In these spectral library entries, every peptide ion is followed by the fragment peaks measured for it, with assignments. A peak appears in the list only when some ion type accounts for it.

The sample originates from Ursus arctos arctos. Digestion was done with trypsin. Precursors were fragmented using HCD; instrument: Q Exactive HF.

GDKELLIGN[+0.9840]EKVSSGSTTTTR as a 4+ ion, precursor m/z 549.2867
171.113 = 4 = internal IG
173.056 = 7 = b2
175.120 = 18 = y1
185.092 = 4 = internal TT-18
199.181 = 7 = internal LL-28
203.103 = 6 = internal TT
215.139 = 5 = internal EL-28
227.176 = 4 = internal LL
240.135 = 24 = internal KE-18
243.134 = 8 = internal EL
258.145 = 17 = internal KE
259.141 = 8 = y2-17
276.167 = 10 = y2
283.140 = 12 = b3-18
301.151 = 12 = b3
302.098 = 7 = internal GN[+0.9840]E
339.203 = 5 = internal EKV-18
355.161 = 5 = internal DKE-18
356.219 = 5 = internal ELL
357.215 = 11 = internal EKV
371.230 = 9 = internal KEL
373.172 = 5 = internal DKE
377.215 = 41 = y3
412.182 = 18 = b4-18
430.193 = 29 = b4
472.239 = 6 = internal N[+0.9840]EKV
478.262 = 52 = y4
484.315 = 11 = internal KELL
515.281 = 8 = a5
525.268 = 14 = b5-18
543.279 = 57 = b5
562.801 = 14 = y11^2
579.309 = 21 = y5
618.316 = 9 = y12-18^2
627.322 = 17 = y12^2
638.351 = 19 = b6-18
656.362 = 100 = b6
666.344 = 10 = y6
684.831 = 5 = y13^2
704.339 = 10 = y14-18^2
713.348 = 34 = y14^2
723.364 = 19 = y7
769.445 = 10 = b7
769.887 = 6 = y15^2
810.395 = 24 = y8
879.415 = 13 = y9-18
897.428 = 96 = y9
978.484 = 7 = y10-18
996.498 = 50 = y10
1124.591 = 6 = y11
Probability: 98%

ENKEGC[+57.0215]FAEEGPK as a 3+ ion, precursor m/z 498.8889
120.081 = 100 = imm(F)
127.087 = 4 = internal GP-28
129.103 = 26 = y1-18
130.087 = 4 = y1-17
133.043 = 14 = imm(C(cam))
147.113 = 8 = y1
155.082 = 5 = internal GP
173.093 = 5 = internal AE-28
191.118 = 4 = internal FA-28
201.087 = 5 = internal AE
218.061 = 2 = internal GC[+57.0215]
219.114 = 2 = internal FA
226.083 = 5 = b2-18
226.155 = 10 = y2-18
240.135 = 2 = internal KE-18
244.166 = 20 = y2
258.145 = 2 = internal KE
270.627 = 2 = b5-18^2
283.178 = 3 = y3-18
301.187 = 41 = y3
315.168 = 2 = internal KEG
315.660 = 2 = y6^2
329.091 = 5 = internal EGC[+57.0215]-18
347.102 = 3 = internal EGC[+57.0215]
354.177 = 4 = b3-18
412.220 = 11 = y4-18
430.230 = 23 = y4
475.198 = 6 = internal KEGC[+57.0215]
483.220 = 9 = b4-18
540.243 = 16 = b5-18
541.261 = 17 = y5-18
559.273 = 39 = y5
612.296 = 4 = y6-18
626.286 = 3 = y11^2
630.310 = 68 = y6
700.274 = 16 = b6-18
718.289 = 1 = b6
777.380 = 27 = y7
994.431 = 5 = y9
1123.477 = 5 = y10
Probability: 99%

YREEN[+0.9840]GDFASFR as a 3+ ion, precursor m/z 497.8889
112.088 = 2 = imm(R-17)
120.081 = 100 = imm(F)
136.076 = 25 = imm(Y)
145.061 = 4 = internal N[+0.9840]G-28
157.109 = 2 = y1-18
158.093 = 6 = y1-17
159.077 = 2 = internal AS
173.055 = 5 = internal N[+0.9840]G
175.119 = 26 = y1
191.118 = 5 = internal FA-28
207.113 = 9 = internal SF-28
217.099 = 2 = internal SF-18
219.113 = 3 = internal FA
235.108 = 14 = internal SF
263.104 = 2 = internal DF
288.083 = 4 = internal N[+0.9840]GD
303.146 = 12 = b2-17
305.161 = 8 = y2-17
320.171 = 6 = b2
322.188 = 10 = y2
392.191 = 5 = y3-17
409.220 = 65 = y3
421.221 = 3 = a3
432.189 = 2 = b3-17
449.215 = 6 = b3
462.248 = 6 = y4-18
463.232 = 3 = y4-17
480.258 = 75 = y4
550.263 = 8 = a4
578.258 = 20 = b4
609.320 = 2 = y5-18
627.327 = 25 = y5
675.276 = 2 = b5-18
693.285 = 26 = b5
722.315 = 5 = a6
742.355 = 6 = y6
750.306 = 13 = b6
799.375 = 2 = y7
847.326 = 9 = b7-18
865.334 = 59 = b7
1012.400 = 5 = b8
Probability: 99%

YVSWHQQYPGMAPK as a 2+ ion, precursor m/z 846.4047
129.103 = 35 = y1-18
130.086 = 6 = y1-17
136.076 = 24 = imm(Y)
147.113 = 19 = y1
155.081 = 3 = internal PG
159.092 = 10 = imm(W)
226.155 = 24 = y2-18
235.144 = 27 = a2
244.166 = 100 = y2
263.139 = 15 = b2
266.126 = 7 = internal HQ
286.122 = 7 = internal PGM
315.203 = 22 = y3
324.146 = 5 = internal WH
332.160 = 6 = b3-18
350.172 = 11 = b3
357.159 = 15 = internal PGMA
394.181 = 4 = internal HQQ
411.176 = 8 = internal SWH
503.264 = 4 = y5
518.242 = 4 = b4-18
539.236 = 5 = internal SWHQ
557.244 = 9 = internal HQQY
578.784 = 27 = y10^2
600.317 = 54 = y6
623.784 = 5 = b10^2
645.314 = 15 = a5
663.310 = 4 = y11-17^2
671.825 = 4 = y11^2
673.308 = 11 = b5
715.342 = 16 = y12^2
715.831 = 8 = b12-18^2
763.384 = 17 = y7
783.356 = 3 = b6-18
801.367 = 14 = b6
837.897 = 3 = precursor-17^2
874.412 = 8 = y8-17
891.444 = 11 = y8
929.430 = 19 = b7
1002.479 = 14 = y9-17
1019.497 = 22 = y9
1064.490 = 7 = a8
1074.480 = 5 = b8-18
1075.465 = 4 = b8-17
1092.493 = 31 = b8
1156.558 = 24 = y10
1246.568 = 10 = b10
1349.609 = 4 = a11
1377.616 = 10 = b11
1429.680 = 8 = y12
1431.635 = 3 = b12-17
1448.641 = 14 = b12
Probability: 99%